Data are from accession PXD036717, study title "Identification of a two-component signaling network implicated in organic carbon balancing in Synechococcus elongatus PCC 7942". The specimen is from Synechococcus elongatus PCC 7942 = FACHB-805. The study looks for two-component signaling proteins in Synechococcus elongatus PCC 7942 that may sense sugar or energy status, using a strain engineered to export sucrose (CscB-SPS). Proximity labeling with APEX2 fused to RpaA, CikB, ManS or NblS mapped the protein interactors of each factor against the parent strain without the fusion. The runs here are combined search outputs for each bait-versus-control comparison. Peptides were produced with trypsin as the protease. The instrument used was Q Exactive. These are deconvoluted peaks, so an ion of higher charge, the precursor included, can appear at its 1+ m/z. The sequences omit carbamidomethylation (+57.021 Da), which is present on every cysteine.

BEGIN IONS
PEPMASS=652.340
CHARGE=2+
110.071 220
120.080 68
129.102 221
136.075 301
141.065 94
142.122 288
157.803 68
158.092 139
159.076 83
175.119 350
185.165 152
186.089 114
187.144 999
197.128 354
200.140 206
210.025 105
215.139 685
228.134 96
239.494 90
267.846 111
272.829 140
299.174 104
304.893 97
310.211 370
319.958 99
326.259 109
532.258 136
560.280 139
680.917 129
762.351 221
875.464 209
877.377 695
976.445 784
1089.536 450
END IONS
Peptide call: ITIVDTEHYGR
Match confidence: good, 90%
Modified residues: none | Theoretical neutral mass: 1302.6568 Da | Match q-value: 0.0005 | Protein: Polyamine aminopropyltransferase (speE, Q31QK9) | Organism: Synechococcus elongatus | Order not fixed by the main ion series: I1-T2, T6-E7, H8-G10
Marked peaks:
187.144,a2
976.445,y8
877.377,y7
215.139,b2
1089.536,y9
310.211,b3-H2O
197.128,b2-H2O
175.119,y1
136.075,Imm-Y
762.351,y6
110.071,Imm-H
158.092,y1-NH3
532.258,y4